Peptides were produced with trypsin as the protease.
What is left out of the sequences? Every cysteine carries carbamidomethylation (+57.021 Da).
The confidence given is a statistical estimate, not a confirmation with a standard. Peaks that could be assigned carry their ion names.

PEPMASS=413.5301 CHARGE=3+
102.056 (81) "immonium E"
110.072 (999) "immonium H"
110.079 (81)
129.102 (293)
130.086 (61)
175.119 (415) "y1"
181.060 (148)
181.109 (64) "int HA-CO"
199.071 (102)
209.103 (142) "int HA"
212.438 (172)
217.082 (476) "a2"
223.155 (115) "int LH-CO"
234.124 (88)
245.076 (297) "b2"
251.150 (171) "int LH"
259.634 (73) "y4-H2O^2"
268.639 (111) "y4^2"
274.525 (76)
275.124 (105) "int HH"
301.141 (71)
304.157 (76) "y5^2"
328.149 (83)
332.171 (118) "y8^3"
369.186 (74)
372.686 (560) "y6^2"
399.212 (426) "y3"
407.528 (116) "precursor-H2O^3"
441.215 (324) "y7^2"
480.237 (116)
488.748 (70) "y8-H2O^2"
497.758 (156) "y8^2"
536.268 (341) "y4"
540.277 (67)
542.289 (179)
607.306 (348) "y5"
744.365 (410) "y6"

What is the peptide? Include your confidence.
DELHHAHSHR
Match probability: 99%